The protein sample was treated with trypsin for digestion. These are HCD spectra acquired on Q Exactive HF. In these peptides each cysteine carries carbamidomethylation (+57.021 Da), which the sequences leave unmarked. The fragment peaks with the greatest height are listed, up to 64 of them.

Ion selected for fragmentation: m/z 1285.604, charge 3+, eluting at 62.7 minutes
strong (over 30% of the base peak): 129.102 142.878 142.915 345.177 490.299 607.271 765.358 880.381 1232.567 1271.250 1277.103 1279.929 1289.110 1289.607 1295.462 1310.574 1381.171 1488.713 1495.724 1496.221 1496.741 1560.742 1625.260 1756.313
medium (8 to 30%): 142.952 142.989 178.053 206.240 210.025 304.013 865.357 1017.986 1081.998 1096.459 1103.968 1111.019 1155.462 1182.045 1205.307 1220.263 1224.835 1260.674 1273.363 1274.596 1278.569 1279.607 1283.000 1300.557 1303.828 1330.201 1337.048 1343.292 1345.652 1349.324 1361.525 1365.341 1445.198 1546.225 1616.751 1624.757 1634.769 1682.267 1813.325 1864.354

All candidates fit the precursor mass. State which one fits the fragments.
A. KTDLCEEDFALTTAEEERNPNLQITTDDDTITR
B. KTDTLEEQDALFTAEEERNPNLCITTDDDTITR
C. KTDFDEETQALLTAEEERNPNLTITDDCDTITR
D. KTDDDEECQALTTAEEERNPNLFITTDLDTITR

Answer: C, KTDFDEETQALLTAEEERNPNLTITDDCDTITR. Matched b and y ions: 5 for A, 9 for B, 20 for C and 3 for D.

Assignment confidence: confident, 99%
Ion assignments: precursor-NH3+++ (1279.929); y26++ 13C (1496.221); y22++ 13C (1289.607); y21++ (1232.567); y4 (490.299); y6 (765.358); y7 (880.381); y24++ (1381.171); y28++ 13C (1625.260); b5 (607.271); y22++ (1289.110); y26++ (1495.724); b3 (345.177); precursor-H2O+++ (1279.607); y14 (1634.769); y23++ (1345.652); y9 (1096.459); b19++ (1111.019); y20++ (1182.045); y29++ (1682.267); y28++ (1624.757); y14-H2O (1616.751); y31++ (1813.325); y18++ (1081.998); b7 (865.357); y25++ (1445.198)